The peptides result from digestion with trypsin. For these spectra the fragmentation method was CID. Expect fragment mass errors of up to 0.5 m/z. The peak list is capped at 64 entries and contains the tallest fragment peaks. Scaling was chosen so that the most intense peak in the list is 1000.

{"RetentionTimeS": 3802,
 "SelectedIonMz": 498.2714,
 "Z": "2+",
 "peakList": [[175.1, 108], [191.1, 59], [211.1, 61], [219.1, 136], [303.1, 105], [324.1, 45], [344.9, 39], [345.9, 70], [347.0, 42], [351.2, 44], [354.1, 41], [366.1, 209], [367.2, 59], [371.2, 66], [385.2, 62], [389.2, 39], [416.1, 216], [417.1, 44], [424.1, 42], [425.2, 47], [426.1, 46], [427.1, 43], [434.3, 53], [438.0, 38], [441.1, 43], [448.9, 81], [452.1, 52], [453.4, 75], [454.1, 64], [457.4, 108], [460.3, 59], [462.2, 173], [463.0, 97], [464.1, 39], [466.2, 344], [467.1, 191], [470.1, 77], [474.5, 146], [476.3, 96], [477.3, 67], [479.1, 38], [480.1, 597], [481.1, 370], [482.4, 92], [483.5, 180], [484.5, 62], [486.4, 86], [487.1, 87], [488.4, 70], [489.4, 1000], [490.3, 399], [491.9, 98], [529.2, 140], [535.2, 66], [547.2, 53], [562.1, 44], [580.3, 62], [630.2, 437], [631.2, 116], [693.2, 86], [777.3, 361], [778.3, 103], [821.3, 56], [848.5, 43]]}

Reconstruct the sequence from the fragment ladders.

Charge 2+ and m/z 498.2714 put the neutral mass of the precursor at 994.528 Da.

y series, read from the C-terminus, beginning at water plus a proton (19.018):
y1 175.1: +156.1 = R
y2 303.1: +128.0 = K/Q
y3 416.1: +113.0 = L/I
y4 529.2: +113.1 = L/I
y5 630.2: +101.0 = T
y6 777.3: +147.1 = F
y7 848.5: +71.2 = A
Last y -> MH+ (whole peptide): 147.0 = possibly F, or M(+15.99)

Start at 1.007 (a proton) and follow the b series from the N-terminus:
b2 219.1: +218.1 = perhaps A + F, or A + M(+15.99), or M + S (order unknown)
b3 366.1: +147.0 = F
b5 580.3: +214.2 = perhaps D + V, or L/I + T (order unknown)
b6 693.2: +112.9 = L/I
b7 821.3: +128.1 = K/Q
Last b -> MH+ - H2O (whole peptide): 156.2 = R

Putting the steps together: (147.0 Da)AFTLL(K/Q)R. This is not a full sequence. L stands for leucine or isoleucine, which have the same mass.

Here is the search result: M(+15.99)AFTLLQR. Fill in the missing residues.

147.0 Da is M(+15.99), whose residues add up to 147.035.
The peptide's calculated mass is 994.527 Da.

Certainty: 99%
Fragment annotation: 175.1 y1, 191.1 a2, 219.1 b2, 303.1 y2, 366.1 b3, 367.2 b3 isotope, 389.2 y6++, 416.1 y3, 417.1 y3 isotope, 489.4 prec-H2O++, 529.2 y4, 562.1 b5-H2O, 580.3 b5, 630.2 y5, 631.2 y5 isotope, 693.2 b6, 777.3 y6, 778.3 y6 isotope, 821.3 b7, 848.5 y7